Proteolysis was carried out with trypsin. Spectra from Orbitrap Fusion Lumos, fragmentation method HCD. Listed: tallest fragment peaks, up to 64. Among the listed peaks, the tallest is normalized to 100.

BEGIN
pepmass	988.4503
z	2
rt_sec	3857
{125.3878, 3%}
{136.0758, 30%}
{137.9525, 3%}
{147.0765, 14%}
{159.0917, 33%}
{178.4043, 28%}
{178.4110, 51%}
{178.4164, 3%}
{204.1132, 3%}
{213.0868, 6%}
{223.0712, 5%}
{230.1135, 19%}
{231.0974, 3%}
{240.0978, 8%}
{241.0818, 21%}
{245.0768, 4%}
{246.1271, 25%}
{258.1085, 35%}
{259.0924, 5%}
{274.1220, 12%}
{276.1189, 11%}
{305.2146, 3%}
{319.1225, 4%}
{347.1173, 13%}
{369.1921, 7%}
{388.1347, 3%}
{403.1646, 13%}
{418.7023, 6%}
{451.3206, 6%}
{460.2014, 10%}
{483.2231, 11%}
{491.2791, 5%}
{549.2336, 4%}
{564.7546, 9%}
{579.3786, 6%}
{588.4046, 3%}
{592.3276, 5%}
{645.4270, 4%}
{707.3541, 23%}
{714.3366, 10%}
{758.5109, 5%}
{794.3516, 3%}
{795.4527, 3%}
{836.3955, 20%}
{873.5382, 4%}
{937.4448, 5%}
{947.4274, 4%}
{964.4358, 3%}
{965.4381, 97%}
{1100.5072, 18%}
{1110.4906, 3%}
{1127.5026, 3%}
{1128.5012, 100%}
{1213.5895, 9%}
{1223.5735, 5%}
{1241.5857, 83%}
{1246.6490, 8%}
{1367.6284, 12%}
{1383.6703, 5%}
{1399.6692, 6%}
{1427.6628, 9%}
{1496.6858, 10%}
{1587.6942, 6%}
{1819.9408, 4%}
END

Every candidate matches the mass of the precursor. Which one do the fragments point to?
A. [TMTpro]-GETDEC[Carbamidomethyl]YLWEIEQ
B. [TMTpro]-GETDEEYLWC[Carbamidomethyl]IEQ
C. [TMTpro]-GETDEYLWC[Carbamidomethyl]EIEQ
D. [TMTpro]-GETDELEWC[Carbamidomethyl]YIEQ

B, which is [TMTpro]-GETDEEYLWC[Carbamidomethyl]IEQ.

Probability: 99%
Identified fragments: y1 (147.08), y2 (276.12), y4 (549.23), b2 (491.28), b3 (592.33), b4 (707.35), b5 (836.40), b6 (965.44), b7 (1128.50), b8 (1241.59), b9 (1427.66), b10 (1587.69), y2-H2O (258.11), y2-NH3 (259.09), b6-H2O (947.43), b7-H2O (1110.49), b8-H2O (1223.57), a6 (937.44), a7 (1100.51), a8 (1213.59), a9 (1399.67), int(ET-H2O) (213.09), int(ET) (231.10), int(DE) (245.08), int(C[Carbamidomethyl]I-CO) (246.13), int(C[Carbamidomethyl]I) (274.12), int(WC[Carbamidomethyl]-CO) (319.12), int(WC[Carbamidomethyl]) (347.12), int(C[Carbamidomethyl]IE) (403.16), int(LWC[Carbamidomethyl]) (460.20), Y immonium (136.08), W immonium (159.09), tag ion (305.21)